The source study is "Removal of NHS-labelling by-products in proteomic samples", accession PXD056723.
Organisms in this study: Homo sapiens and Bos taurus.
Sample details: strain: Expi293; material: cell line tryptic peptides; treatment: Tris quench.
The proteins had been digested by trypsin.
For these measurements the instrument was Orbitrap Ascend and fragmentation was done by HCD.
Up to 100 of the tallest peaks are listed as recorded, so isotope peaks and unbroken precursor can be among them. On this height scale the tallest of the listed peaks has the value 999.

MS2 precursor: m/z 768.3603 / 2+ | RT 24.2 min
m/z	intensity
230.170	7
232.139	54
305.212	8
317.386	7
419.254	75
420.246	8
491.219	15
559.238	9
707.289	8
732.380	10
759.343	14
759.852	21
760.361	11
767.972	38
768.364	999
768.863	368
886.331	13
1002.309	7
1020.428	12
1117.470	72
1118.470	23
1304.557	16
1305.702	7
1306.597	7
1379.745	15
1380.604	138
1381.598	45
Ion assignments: 232.139 is y2+ +GR, 491.219 is y5+ +GSD, 707.289 is y7+ +SE, 1020.428 is y10+ +PSE, 1117.470 is y11+ +P, 559.238 is y11++, 419.254 is b1+ +(tmtpro)-N, 759.852 is p-NH3++, 768.364 is p++, 305.212 is intact tag, 768.863 is p++ 13C, 1118.470 is y11+ 13C
Leading candidate: (tmtpro)-NPPSESEGSDGR
ID confidence: 0.90
Close rivals: none found
Monoisotopic mass: 1534.7184 Da
Bond coverage: 5 of 11
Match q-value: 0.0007
Species: Homo sapiens
Order not shown by the fragments: P3-E5, S6-E7, G8-D10, G11-R12